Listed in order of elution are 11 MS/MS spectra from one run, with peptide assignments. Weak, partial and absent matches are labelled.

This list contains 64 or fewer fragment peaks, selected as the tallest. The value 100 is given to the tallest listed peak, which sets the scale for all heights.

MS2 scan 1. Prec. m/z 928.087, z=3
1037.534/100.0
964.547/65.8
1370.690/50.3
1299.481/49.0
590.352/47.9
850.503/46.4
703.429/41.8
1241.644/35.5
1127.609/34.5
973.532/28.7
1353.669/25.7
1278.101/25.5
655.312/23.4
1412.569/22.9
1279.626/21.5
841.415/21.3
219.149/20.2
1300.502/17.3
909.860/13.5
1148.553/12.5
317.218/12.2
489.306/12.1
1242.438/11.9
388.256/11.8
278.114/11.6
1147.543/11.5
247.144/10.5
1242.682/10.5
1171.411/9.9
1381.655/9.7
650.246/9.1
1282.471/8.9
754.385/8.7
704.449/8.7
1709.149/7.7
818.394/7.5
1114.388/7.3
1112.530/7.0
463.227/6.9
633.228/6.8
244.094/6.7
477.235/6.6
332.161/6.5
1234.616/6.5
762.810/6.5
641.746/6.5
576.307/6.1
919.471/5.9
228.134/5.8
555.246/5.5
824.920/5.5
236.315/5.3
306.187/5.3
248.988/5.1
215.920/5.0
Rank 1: SDNTSEHNNN[Deamidated]GAGIENYNFITTAGLK, 0.65; else SDNTSEHN[Deamidated]NNGAGIENYNFITTAGLK, 0.10; else SDNTSEHNN[Deamidated]NGAGIENYNFITTAGLK, 0.10; else SDN[Deamidated]TSEHNNNGAGIENYNFITTAGLK, 0.10
The fragments leave the site open.
Observed mass: 2781.239 Da
Assignments, assuming the first: 317.218 y3 +GLK, 388.256 y4 +A, 489.306 y5 +T, 590.352 y6 +T, 703.429 y7 +I, 850.503 y8 +F, 964.547 y9 +N, 1127.609 y10 +Y, 1241.644 y11 +N, 1370.690 y12 +E, 1114.388 b10, 1171.411 b11 +G, 1299.481 b13 +AG, 650.246 b13++, 1412.569 b14 +I, 909.860 b17++ +ENY, 1353.669 y12-NH3, 1282.471 b13-NH3, 244.094 internal-EN, 278.114 internal-NY

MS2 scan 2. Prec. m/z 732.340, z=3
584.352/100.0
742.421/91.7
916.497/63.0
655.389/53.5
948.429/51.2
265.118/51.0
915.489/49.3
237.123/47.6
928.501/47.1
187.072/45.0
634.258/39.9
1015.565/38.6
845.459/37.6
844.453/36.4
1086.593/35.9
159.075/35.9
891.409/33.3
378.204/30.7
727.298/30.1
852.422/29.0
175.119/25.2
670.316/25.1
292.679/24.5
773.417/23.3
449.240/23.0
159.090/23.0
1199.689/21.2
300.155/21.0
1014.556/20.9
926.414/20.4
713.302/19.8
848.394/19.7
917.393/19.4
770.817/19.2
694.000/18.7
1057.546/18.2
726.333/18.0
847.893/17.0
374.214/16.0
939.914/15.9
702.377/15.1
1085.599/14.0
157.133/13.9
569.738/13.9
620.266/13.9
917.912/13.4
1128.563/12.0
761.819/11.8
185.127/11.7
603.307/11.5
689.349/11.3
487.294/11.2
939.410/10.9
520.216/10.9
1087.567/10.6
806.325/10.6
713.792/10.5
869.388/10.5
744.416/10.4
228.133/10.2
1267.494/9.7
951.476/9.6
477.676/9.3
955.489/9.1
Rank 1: DALNSGDTAALAEWSAPIQAR + a calcium ion in place of two protons (+37.947 Da) (site open), 0.90
Observed mass: 2193.998 Da
Assignments: 175.119 y1 +R, 374.214 y3 +QA, 487.294 y4 +I, 584.352 y5 +P, 292.679 y5++, 655.389 y6 +A, 742.421 y7 +S, 928.501 y8 +W, 1057.546 y9 +E, 847.893 y16++, 891.409 y17++ +S, 948.429 y18++ +N, 670.316 y19+++ +L, 694.000 y20+++ +A, 187.072 b2 +DA, 300.155 b3 +L, 939.914 y18-NH3++, 159.075 a2, 726.333 prec-H2O+++, 157.133 internal-AL-CO, 185.127 internal-AL, 228.133 internal-LN, 159.090 imm W, 848.394 y16++ isotope

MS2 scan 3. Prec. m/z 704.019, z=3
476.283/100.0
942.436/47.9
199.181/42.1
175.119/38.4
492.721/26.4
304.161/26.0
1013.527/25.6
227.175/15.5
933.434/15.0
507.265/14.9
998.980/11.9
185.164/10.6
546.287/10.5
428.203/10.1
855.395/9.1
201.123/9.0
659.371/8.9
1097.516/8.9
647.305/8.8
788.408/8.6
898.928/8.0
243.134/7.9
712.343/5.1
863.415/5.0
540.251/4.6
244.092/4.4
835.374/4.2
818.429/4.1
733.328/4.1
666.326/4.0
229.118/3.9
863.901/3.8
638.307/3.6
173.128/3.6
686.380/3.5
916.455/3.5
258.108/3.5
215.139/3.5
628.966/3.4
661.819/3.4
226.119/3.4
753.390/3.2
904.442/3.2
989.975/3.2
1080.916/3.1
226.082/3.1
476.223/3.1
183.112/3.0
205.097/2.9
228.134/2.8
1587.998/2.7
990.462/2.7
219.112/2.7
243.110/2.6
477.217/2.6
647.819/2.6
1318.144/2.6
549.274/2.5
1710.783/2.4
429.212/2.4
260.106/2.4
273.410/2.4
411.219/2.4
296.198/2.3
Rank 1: ILSAFIGDEIPQEILEER and a calcium ion in place of two protons (+37.947 Da), position not fixed by the fragments, 0.90
Observed mass: 2109.035 Da
Assignments: 175.119 y1 +R, 304.161 y2 +E, 546.287 y4 +LE, 659.371 y5 +I, 788.408 y6 +E, 1013.527 y8 +PQ, 507.265 y8++, 733.328 y12++, 898.928 y15++ +AFI, 942.436 y16++ +S, 998.980 y17++ +L, 666.326 y17+++, 227.175 b2 +IL, 855.395 b8, 1097.516 b10 +EI, 933.434 y16-H2O++, 989.975 y17-H2O++, 990.462 y17-NH3++, 296.198 b3-H2O, 199.181 a2, 173.128 internal-LS-CO, 183.112 internal-LS-H2O, 201.123 internal-LS, 215.139 internal-EI-CO, 219.112 internal-AF, 226.119 internal-PQ, 243.134 internal-EI, 258.108 internal-QE

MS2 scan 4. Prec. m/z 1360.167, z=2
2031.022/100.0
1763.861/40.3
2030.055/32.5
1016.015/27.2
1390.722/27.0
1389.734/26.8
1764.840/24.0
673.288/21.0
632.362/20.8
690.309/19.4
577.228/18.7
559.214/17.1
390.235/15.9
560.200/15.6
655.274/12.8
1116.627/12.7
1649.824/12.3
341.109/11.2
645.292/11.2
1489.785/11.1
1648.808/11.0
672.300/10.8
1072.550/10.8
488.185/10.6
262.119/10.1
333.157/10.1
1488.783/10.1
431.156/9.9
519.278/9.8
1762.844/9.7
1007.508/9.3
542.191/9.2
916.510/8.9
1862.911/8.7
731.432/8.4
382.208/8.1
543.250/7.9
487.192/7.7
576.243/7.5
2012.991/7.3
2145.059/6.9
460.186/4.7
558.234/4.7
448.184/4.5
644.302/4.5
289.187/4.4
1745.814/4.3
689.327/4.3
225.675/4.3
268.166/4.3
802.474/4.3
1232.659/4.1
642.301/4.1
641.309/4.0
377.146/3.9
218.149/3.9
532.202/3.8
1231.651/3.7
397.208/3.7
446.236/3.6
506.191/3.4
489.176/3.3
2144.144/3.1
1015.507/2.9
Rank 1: ENNFALPAVN[Deamidated]C[Carbamidomethyl]VGTDSINAVLETAAK, 0.90
Modifications: deamidation on N10 and carbamidomethylation on C11
Bond coverage: 17 of 25
Observed mass: 2718.319 Da
Assignments: 218.149 y2 +AK, 289.187 y3 +A, 390.235 y4 +T, 519.278 y5 +E, 632.362 y6 +L, 731.432 y7 +V, 802.474 y8 +A, 916.510 y9 +N, 1116.627 y11 +SI, 1231.651 y12 +D, 1389.734 y14 +GT, 1488.783 y15 +V, 1648.808 y16 +C[Carbamidomethyl], 1763.861 y17 +N[Deamidated], 1862.911 y18 +V, 2031.022 y20 +PA, 1016.015 y20++, 1072.550 y21++ +L, 576.243 b5, 689.327 b6 +L, 2012.991 y20-H2O, 1007.508 y20-NH3++, 341.109 b3-NH3, 487.192 b4-H2O, 488.185 b4-NH3, 558.234 b5-H2O, 559.214 b5-NH3, 672.300 b6-NH3, 262.119 internal-NF, 268.166 internal-PAV, 333.157 internal-NFA, 1232.659 y12 isotope, 1489.785 y15 isotope, 1649.824 y16 isotope

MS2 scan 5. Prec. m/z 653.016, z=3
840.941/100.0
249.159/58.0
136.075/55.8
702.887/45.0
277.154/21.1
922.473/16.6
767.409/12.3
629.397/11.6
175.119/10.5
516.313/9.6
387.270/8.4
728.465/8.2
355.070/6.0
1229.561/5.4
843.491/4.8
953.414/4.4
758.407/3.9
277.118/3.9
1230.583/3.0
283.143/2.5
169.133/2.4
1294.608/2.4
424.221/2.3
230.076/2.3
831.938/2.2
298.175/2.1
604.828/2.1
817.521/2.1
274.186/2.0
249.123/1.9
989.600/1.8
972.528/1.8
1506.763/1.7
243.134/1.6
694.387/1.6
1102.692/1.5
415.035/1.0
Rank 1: unassigned
Observed mass: 1956.026 Da

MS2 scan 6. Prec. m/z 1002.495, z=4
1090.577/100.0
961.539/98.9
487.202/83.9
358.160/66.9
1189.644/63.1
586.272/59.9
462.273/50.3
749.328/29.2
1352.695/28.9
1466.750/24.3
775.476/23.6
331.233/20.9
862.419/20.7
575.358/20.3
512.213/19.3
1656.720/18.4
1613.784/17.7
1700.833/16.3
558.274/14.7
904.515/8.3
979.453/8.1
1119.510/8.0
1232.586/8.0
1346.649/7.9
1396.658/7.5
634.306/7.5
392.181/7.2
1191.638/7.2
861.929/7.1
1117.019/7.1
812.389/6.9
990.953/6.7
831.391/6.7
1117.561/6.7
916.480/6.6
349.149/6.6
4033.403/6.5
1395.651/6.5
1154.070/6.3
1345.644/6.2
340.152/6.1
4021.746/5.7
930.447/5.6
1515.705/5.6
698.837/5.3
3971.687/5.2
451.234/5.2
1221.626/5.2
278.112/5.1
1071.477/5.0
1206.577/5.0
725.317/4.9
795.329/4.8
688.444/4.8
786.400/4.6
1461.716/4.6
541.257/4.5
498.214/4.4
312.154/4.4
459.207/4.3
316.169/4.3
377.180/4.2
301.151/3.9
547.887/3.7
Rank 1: DIEEVYLN[Deamidated]GDLEHGAPNILNVSFNYVEGESLIMALK, 0.80
Observed mass: 4005.951 Da
Assignments: 331.233 y3 +ALK, 462.273 y4 +M, 575.358 y5 +I, 688.444 y6 +L, 775.476 y7 +S, 904.515 y8 +E, 961.539 y9 +G, 1090.577 y10 +E, 1189.644 y11 +V, 1352.695 y12 +Y, 1466.750 y13 +N, 1700.833 y15 +SF, 358.160 b3 +DIE, 487.202 b4 +E, 586.272 b5 +V, 749.328 b6 +Y, 862.419 b7 +L, 1656.720 b15, 990.953 b18++ +PNI, 1154.070 b21++ +LNV, 340.152 b3-H2O, 459.207 a4, 558.274 a5, 278.112 internal-NY, 301.151 internal-NVS, 316.169 internal-IMA, 349.149 internal-SFN, 377.180 internal-NYV, 392.181 internal-EVY, 512.213 internal-SFNY

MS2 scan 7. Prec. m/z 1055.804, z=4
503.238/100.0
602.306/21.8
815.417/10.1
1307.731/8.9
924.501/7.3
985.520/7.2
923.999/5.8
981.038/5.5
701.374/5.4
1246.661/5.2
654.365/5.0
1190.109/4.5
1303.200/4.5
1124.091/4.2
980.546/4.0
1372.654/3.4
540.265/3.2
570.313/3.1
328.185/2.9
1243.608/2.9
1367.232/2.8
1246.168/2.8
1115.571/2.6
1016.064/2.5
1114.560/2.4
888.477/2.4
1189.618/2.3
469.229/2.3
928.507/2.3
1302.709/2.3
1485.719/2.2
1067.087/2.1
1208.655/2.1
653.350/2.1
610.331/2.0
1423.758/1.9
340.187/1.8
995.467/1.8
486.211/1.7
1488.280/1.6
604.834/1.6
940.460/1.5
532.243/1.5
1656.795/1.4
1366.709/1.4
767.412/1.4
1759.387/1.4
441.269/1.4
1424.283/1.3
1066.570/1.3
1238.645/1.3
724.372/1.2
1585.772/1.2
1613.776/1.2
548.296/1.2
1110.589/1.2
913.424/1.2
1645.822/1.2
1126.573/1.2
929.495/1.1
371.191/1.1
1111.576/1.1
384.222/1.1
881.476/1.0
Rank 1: VVELEKPHYIVPEIEAIATDMLIQLEEEGLNVVPC[Carbamidomethyl]AR as its M+3 isotope, 0.90; else VVELEKPHYIVPEIEAIATDMLIQ[Deamidated]LEEEGLNVVPC[Carbamidomethyl]AR as its M+2 isotope, 0.05
The extra dalton could be deamidation or an isotope peak.
Modifications: carbamidomethylation on C35
Bond coverage: 26 of 36
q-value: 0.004
Observed mass: 4219.187 Da (M+3 peak)
Assignments, assuming the first: 503.238 y4, 602.306 y5 +V, 701.374 y6 +V, 815.417 y7 +N, 928.507 y8 +L, 985.520 y9 +G, 1114.560 y10 +E, 1243.608 y11 +E, 1372.654 y12 +E, 1485.719 y13 +L, 1613.776 y14 +Q, 328.185 b3 +VVE, 441.269 b4 +L, 570.313 b5 +E, 548.296 b9++, 1208.655 b10 +I, 604.834 b10++, 1307.731 b11 +V, 654.365 b11++, 767.412 b13++ +PE, 888.477 b15++ +IE, 923.999 b16++ +A, 980.546 b17++ +I, 1016.064 b18++ +A, 1066.570 b19++ +T, 1124.091 b20++ +D, 1189.618 b21++ +M, 1246.168 b22++ +L, 1302.709 b23++ +I, 1366.709 b24++ +Q, 486.211 y4-NH3, 1115.571 b20-NH3++, 340.187 internal-PEI, 371.191 internal-QLE, 384.222 internal-GLNV, 469.229 internal-PEIE, 540.265 internal-PEIEA, 610.331 internal-PHYIV, 653.350 internal-PEIEAI, 924.501 b16++ isotope, 1190.109 b21++ isotope, 1246.661 b22++ isotope, 1303.200 b23++ isotope

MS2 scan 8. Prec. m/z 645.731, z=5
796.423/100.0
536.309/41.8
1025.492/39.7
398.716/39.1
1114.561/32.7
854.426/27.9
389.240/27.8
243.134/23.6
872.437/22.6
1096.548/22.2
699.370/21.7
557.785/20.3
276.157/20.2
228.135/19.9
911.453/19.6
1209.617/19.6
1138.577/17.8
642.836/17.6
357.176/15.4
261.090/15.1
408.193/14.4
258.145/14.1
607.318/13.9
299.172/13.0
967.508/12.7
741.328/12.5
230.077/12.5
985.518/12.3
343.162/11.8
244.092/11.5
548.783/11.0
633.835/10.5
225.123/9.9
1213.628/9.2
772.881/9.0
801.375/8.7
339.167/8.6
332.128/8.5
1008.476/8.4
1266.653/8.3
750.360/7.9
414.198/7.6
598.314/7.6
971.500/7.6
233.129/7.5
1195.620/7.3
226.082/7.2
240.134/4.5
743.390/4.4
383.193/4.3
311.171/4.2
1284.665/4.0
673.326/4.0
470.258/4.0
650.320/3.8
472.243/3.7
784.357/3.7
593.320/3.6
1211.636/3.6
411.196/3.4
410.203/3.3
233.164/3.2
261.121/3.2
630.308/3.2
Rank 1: ELGTKDDLLEVAMELENIALNDPYFIEK as its M+2 isotope, 0.98
Modifications: none
Bond coverage: 16 of 27
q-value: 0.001
Observed mass: 3223.619 Da (M+2 peak)
Assignments: 276.157 y2 +EK, 389.240 y3 +I, 536.309 y4 +F, 699.370 y5 +Y, 796.423 y6 +P, 398.716 y6++, 911.453 y7 +D, 1025.492 y8 +N, 1138.577 y9 +L, 1209.617 y10 +A, 243.134 b2 +EL, 872.437 b8, 985.518 b9 +L, 1114.561 b10 +E, 557.785 b10++, 1213.628 b11 +V, 607.318 b11++, 1284.665 b12 +A, 642.836 b12++, 772.881 b14++ +ME, 258.145 y2-H2O, 1008.476 y8-NH3, 225.123 b2-H2O, 383.193 b4-H2O, 854.426 b8-H2O, 967.508 b9-H2O, 1096.548 b10-H2O, 548.783 b10-H2O++, 1195.620 b11-H2O, 598.314 b11-H2O++, 1266.653 b12-H2O, 633.835 b12-H2O++, 226.082 internal-EN-H2O, 228.135 internal-NI, 230.077 internal-ND, 244.092 internal-EN, 261.090 internal-ME, 299.172 internal-NIA, 332.128 internal-AME, 339.167 internal-LEN-H2O, 343.162 internal-LND, 357.176 internal-LEN, 408.193 internal-PYF, 414.198 internal-ALND, 470.258 internal-LENI, 472.243 internal-KDDL, 650.320 internal-PYFIE

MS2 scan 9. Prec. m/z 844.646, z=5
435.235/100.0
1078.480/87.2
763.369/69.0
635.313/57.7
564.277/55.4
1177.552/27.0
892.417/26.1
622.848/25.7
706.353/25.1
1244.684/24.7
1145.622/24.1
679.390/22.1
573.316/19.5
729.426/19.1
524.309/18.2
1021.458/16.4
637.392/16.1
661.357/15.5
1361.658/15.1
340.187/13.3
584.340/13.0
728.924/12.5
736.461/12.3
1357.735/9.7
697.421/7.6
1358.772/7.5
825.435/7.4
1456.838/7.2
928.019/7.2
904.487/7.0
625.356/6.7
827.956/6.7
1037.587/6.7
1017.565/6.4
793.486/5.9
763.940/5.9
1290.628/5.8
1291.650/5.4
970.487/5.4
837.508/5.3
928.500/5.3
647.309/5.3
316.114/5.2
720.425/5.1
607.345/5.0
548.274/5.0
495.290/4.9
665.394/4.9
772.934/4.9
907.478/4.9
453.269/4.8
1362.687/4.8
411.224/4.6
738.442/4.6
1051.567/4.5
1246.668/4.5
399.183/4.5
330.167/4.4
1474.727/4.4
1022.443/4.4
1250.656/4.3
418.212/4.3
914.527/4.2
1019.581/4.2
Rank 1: ATDLFLKDIQVLVSELSMVEATPELLALVGEEGAAEPYR as its M+2 isotope, 0.99
Modifications: none
Bond coverage: 20 of 38
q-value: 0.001
Observed mass: 4218.194 Da (M+2 peak)
Assignments: 435.235 y3 +PYR, 564.277 y4 +E, 635.313 y5 +A, 706.353 y6 +A, 763.369 y7 +G, 892.417 y8 +E, 1021.458 y9 +E, 1078.480 y10 +G, 1177.552 y11 +V, 1290.628 y12 +L, 1361.658 y13 +A, 907.478 y17++, 548.274 b5, 661.357 b6 +L, 904.487 b8 +KD, 1017.565 b9 +I, 1145.622 b10 +Q, 573.316 b10++, 1244.684 b11 +V, 622.848 b11++, 679.390 b12++ +L, 1456.838 b13 +V, 728.924 b13++, 418.212 y3-NH3, 763.940 b14-NH3++, 827.956 b15-H2O++, 928.019 b17-H2O++, 928.500 b17-NH3++, 316.114 internal-GEE, 330.167 internal-TDL, 340.187 internal-PEL, 453.269 internal-PELL, 524.309 internal-PELLA, 637.392 internal-PELLAL, 729.426 b13++ isotope

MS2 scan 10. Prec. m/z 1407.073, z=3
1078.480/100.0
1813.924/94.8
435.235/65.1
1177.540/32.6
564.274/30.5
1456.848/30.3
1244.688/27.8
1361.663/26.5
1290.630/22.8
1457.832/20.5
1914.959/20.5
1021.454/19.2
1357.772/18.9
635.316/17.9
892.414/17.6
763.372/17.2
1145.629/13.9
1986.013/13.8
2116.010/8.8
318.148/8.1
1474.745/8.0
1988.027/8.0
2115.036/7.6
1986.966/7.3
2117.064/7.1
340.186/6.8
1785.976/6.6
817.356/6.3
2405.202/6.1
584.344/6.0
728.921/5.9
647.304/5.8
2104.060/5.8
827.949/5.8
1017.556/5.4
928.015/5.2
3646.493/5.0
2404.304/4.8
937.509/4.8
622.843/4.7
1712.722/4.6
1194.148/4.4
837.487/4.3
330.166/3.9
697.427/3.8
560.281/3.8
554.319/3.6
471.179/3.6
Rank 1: ATDLFLKDIQVLVSELSMVEATPELLALVGEEGAAEPYR as its M+2 isotope, 0.99
Modifications: none
Bond coverage: 21 of 38
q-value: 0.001
Observed mass: 4218.197 Da (M+2 peak)
Assignments: 435.235 y3 +PYR, 564.274 y4 +E, 635.316 y5 +A, 763.372 y7 +GA, 892.414 y8 +E, 1021.454 y9 +E, 1078.480 y10 +G, 1177.540 y11 +V, 1290.630 y12 +L, 1361.663 y13 +A, 1474.745 y14 +L, 1813.924 y17 +PEL, 1914.959 y18 +T, 1986.013 y19 +A, 2115.036 y20 +E, 1017.556 b9, 1145.629 b10 +Q, 1244.688 b11 +V, 622.843 b11++, 1357.772 b12 +L, 1456.848 b13 +V, 728.921 b13++, 1785.976 b16 +SEL, 827.949 b15-H2O++, 928.015 b17-H2O++, 318.148 internal-SMV, 330.166 internal-TDL, 340.186 internal-PEL

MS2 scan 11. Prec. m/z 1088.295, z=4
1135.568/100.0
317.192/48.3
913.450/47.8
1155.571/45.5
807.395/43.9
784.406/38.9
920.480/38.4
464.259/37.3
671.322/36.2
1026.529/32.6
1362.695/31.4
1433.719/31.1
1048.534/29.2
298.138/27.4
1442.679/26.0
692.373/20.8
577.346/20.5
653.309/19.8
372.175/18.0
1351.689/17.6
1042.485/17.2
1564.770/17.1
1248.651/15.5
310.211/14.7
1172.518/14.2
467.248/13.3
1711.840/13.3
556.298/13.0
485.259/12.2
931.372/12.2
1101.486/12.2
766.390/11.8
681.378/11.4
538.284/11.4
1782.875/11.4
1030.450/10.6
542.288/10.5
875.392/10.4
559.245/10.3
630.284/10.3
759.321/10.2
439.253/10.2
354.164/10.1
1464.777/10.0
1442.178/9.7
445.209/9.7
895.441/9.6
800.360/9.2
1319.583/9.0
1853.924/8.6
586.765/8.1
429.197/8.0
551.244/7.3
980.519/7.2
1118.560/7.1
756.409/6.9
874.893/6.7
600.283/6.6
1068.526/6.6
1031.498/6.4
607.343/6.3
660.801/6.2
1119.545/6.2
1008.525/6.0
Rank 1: ELELADIEIEPVLPAEFNAEGDVAAFMANLSQLDDLFAAR as its M+3 isotope, 0.98
Modifications: none
Bond coverage: 25 of 39
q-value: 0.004
Observed mass: 4349.151 Da (M+3 peak)
Assignments: 317.192 y3 +AAR, 464.259 y4 +F, 577.346 y5 +L, 692.373 y6 +D, 807.395 y7 +D, 920.480 y8 +L, 1048.534 y9 +Q, 1135.568 y10 +S, 1248.651 y11 +L, 1362.695 y12 +N, 1433.719 y13 +A, 1564.770 y14 +M, 1711.840 y15 +F, 1782.875 y16 +A, 1853.924 y17 +A, 1442.178 y27++, 372.175 b3 +ELE, 485.259 b4 +L, 556.298 b5 +A, 671.322 b6 +D, 784.406 b7 +I, 913.450 b8 +E, 1026.529 b9 +I, 1155.571 b10 +E, 1351.689 b12 +PV, 1464.777 b13 +L, 354.164 b3-H2O, 467.248 b4-H2O, 538.284 b5-H2O, 653.309 b6-H2O, 766.390 b7-H2O, 895.441 b8-H2O, 1008.525 b9-H2O, 756.409 a7, 298.138 internal-PAE, 310.211 internal-PVL, 429.197 internal-ELAD, 439.253 internal-IEPV, 445.209 internal-PAEF, 559.245 internal-PAEFN, 607.343 internal-PVLPAE, 630.284 internal-PAEFNA, 1442.679 y27++ isotope

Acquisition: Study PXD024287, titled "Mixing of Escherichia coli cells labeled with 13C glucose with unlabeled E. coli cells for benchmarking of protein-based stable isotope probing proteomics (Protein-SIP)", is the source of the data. Derived from Escherichia coli. Benchmark for protein-based stable isotope probing (Protein-SIP) algorithms. Escherichia coli was grown to near-complete labeling on M9 glucose in which 1% or 10% of the glucose was single-carbon (13C2) or fully labeled (13C1-6) 13C glucose, in triplicate cultures. Labeled cells were then mixed with unlabeled cells at fixed ratios (50% to 99% unlabeled) to test quantification of partial labeling. Sample details: strain: K-12; material: cell pellet; medium: M9 minimal medium with glucose. Peptides were produced with trypsin as the protease. Tandem mass spectra were obtained on Q Exactive Plus by means of HCD fragmentation.